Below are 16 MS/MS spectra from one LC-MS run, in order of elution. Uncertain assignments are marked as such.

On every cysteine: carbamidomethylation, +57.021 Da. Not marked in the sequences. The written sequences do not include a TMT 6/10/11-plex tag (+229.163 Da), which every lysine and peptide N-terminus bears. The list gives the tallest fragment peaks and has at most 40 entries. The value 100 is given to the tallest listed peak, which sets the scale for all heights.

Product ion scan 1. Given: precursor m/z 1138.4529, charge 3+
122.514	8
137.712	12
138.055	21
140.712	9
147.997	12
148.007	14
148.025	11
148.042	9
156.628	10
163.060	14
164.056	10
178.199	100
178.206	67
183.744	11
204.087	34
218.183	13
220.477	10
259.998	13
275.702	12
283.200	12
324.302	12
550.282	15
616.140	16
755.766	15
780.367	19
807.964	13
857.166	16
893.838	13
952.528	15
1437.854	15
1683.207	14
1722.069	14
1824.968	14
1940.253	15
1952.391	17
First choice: no peptide assigned

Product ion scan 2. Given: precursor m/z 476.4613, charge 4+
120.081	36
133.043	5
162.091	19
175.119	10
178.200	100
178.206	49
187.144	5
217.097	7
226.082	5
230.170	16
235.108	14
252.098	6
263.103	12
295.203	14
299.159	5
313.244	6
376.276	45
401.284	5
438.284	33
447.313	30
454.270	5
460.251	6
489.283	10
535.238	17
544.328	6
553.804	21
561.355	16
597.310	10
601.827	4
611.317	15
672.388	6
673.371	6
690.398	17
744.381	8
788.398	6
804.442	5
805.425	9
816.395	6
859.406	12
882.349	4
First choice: none found

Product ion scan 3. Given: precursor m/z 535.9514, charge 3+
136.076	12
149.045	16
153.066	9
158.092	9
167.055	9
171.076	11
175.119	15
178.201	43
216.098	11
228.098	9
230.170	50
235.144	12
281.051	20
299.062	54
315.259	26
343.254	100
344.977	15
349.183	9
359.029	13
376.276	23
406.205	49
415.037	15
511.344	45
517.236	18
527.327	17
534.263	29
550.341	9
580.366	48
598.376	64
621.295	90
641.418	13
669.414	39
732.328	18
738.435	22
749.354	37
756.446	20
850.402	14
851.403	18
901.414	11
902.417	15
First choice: IPASASTQSQGSSR, firm, 99%
Theoretical neutral mass: 1604.8321 Da
Precursor error: +0.2 ppm
Share of listed intensity explained: 69%
Backbone bonds with an ion: 11 of 13
Annotated peaks:
- y1-17, 158.092
- y1, 175.119
- internal QS, 216.098
- whole tag, 230.170
- a1, 315.259
- b1, 343.254
- y3, 349.183
- y4, 406.205
- b3, 511.344
- y5-17, 517.236
- y5, 534.263
- b4-18, 580.366
- b4, 598.376
- y6, 621.295
- a5, 641.418
- b5, 669.414
- y7-17, 732.328
- b6-18, 738.435
- y7, 749.354
- b6, 756.446
- y8, 850.402

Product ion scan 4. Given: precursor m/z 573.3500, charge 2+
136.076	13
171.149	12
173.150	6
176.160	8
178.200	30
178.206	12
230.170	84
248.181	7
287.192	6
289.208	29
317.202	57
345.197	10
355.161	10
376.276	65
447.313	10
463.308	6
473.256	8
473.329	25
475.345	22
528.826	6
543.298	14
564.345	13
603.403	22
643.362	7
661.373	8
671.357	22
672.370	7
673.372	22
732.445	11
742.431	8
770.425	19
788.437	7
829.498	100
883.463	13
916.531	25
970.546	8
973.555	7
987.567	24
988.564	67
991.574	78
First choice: SPTASPK, speculative, 30%
Annotated peaks:
- whole tag, 230.170
- a1, 289.208
- b1, 317.202
- y1, 376.276
- y2, 473.329
- p-18^2+, 564.345
- b5, 673.372
- y5, 732.445
- a6, 742.431
- b6, 770.425
- y6, 829.498

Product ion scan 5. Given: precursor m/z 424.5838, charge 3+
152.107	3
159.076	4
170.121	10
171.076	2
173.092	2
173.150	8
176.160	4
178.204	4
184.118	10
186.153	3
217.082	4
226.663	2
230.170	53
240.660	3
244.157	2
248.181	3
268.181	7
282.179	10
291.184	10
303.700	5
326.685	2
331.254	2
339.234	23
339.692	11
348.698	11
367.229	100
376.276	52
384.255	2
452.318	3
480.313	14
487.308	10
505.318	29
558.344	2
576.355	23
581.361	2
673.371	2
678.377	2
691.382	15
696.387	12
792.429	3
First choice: ELHSAEK, speculative, 25%
Annotated peaks:
- whole tag, 230.170
- y2-18^2+, 244.157
- b4-18^2+, 339.692
- b4^2+, 348.698
- y1, 376.276
- y2-18, 487.308
- y2, 505.318
- y3-18, 558.344
- y3, 576.355
- a3, 581.361
- b4-18, 678.377
- b4, 696.387

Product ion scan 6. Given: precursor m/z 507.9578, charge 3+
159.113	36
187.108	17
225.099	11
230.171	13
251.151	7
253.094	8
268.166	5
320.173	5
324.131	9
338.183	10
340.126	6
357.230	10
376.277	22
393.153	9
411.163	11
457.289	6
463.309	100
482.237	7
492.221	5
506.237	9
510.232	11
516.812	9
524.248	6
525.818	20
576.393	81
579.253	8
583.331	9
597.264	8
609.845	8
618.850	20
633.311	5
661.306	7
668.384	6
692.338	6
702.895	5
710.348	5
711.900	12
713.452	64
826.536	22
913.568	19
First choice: unidentified

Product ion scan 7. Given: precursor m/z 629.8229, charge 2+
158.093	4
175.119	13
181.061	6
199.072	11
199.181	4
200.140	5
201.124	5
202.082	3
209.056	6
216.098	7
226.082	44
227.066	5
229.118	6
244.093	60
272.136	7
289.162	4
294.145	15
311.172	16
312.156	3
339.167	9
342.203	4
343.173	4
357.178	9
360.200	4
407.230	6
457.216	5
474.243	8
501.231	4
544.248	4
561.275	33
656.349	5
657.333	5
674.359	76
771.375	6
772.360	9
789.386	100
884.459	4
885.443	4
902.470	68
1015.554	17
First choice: unassigned

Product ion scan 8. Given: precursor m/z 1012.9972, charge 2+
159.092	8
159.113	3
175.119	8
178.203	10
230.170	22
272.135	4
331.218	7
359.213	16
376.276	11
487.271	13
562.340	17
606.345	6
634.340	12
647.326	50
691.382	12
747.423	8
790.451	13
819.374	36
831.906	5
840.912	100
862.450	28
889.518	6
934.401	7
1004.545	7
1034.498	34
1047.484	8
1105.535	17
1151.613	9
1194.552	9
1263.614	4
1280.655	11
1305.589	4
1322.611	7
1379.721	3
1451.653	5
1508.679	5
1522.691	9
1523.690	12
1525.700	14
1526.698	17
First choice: no confident match

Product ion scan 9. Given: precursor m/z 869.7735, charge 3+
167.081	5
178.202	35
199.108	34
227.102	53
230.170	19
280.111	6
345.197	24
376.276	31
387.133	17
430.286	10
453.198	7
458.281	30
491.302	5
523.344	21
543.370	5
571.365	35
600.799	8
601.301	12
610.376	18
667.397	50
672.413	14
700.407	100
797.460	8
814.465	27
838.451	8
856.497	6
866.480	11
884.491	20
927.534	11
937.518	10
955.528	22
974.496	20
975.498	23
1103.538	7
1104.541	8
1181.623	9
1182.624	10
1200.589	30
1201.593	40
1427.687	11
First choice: DILEPSAPEPEPECFGSFK, firm, 99%
Theoretical neutral mass: 2606.2980 Da
Precursor error: +0.3 ppm
Share of listed intensity explained: 91%
Backbone bonds with an ion: 16 of 18
Annotated peaks:
- internal EP-28, 199.108
- internal EP, 227.102
- whole tag, 230.170
- b1, 345.197
- y1, 376.276
- internal PEC, 387.133
- a2, 430.286
- internal PEPE, 453.198
- b2, 458.281
- y2, 523.344
- a3, 543.370
- b3, 571.365
- y8^2+, 600.799
- y8^2+ 13C, 601.301
- y3, 610.376
- y4, 667.397
- a4, 672.413
- b4, 700.407
- b5, 797.460
- y5, 814.465
- a6, 856.497
- b6-18, 866.480
- b6, 884.491
- a7, 927.534
- b7-18, 937.518
- b7, 955.528
- y6, 974.496
- y6 13C, 975.498
- y7, 1103.538
- y7 13C, 1104.541
- b9, 1181.623
- b9 13C, 1182.624
- y8, 1200.589
- y8 13C, 1201.593

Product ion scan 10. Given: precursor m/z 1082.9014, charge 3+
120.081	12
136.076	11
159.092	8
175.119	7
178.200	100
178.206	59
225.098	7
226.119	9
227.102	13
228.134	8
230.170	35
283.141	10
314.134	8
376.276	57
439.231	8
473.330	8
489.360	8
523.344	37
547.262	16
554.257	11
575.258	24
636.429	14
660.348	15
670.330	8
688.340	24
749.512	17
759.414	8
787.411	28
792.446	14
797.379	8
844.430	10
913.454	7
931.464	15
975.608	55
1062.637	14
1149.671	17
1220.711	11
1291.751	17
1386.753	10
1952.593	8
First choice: unassigned

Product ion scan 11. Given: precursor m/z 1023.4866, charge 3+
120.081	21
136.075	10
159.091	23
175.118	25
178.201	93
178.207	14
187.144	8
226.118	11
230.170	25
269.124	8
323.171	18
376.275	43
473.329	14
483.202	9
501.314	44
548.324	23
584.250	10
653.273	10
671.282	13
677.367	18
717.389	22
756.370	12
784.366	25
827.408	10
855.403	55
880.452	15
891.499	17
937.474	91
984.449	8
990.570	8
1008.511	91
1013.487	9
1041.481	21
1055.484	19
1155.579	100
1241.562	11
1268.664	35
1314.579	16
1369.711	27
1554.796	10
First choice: unidentified

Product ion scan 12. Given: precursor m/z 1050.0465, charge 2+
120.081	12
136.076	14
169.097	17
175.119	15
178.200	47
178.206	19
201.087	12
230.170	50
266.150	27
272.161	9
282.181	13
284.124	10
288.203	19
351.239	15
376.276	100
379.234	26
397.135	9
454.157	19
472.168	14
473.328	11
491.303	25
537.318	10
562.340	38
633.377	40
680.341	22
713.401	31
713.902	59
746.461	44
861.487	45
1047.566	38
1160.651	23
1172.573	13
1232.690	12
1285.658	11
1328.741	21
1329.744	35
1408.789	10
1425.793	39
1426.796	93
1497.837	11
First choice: no confident match

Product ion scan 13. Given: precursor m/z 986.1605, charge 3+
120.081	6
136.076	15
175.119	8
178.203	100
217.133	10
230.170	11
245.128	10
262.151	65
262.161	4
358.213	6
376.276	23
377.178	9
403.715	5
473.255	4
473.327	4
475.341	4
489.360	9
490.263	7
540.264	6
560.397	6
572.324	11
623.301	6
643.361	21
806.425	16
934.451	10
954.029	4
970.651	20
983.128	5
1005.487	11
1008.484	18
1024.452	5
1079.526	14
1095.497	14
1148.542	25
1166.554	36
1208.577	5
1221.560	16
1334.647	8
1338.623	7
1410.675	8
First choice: no peptide assigned

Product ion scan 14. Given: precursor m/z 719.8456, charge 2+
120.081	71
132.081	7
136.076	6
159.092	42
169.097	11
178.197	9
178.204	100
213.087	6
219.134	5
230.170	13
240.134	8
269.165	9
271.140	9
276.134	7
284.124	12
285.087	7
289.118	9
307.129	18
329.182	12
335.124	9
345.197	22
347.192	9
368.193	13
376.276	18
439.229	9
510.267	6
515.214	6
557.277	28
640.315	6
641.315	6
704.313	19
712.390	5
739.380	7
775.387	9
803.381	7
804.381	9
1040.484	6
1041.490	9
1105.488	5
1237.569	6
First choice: unassigned

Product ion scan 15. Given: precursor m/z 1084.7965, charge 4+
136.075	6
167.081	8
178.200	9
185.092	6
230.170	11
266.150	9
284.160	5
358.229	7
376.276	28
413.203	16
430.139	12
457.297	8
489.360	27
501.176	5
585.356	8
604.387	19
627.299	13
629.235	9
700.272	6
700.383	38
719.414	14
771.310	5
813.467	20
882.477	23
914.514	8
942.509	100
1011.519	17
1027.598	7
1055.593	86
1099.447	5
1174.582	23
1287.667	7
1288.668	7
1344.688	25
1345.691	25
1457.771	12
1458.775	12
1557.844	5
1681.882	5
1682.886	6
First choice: QVQDLELPSVEVDPCGDAQAAAEGAVLGLYEYDDLK, firm, 99%
Theoretical neutral mass: 4335.1510 Da
Precursor error: +1.4 ppm
Share of listed intensity explained: 95%
Backbone bonds with an ion: 18 of 35
Annotated peaks:
- imm. Y, 136.075
- internal PS-18, 167.081
- internal PS, 185.092
- whole tag, 230.170
- internal PSV-18, 266.150
- internal PSV, 284.160
- b1, 358.229
- y1, 376.276
- internal PSVE, 413.203
- internal DPCG, 430.139
- b2, 457.297
- y2, 489.360
- internal PCGDA, 501.176
- b3, 585.356
- y3, 604.387
- internal PSVEVD, 627.299
- internal PCGDAQ, 629.235
- b4, 700.383
- y4, 719.414
- b5, 813.467
- y5, 882.477
- a6, 914.514
- b6, 942.509
- y6, 1011.519
- a7, 1027.598
- b7, 1055.593
- y7, 1174.582
- y8, 1287.667
- y8 13C, 1288.668
- y9, 1344.688
- y9 13C, 1345.691
- y10, 1457.771
- y10 13C, 1458.775
- b13, 1681.882
- b13 13C, 1682.886

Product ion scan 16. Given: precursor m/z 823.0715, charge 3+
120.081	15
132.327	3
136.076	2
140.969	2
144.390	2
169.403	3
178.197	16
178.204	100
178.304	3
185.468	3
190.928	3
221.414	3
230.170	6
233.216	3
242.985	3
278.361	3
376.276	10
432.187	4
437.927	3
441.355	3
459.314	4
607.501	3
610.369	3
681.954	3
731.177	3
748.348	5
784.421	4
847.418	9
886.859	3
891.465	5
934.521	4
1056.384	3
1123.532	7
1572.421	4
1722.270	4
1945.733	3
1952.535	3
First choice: not identified

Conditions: Sample species: Mus musculus. Cleavage enzyme: trypsin. MS/MS on Orbitrap Fusion Lumos, fragmentation by HCD.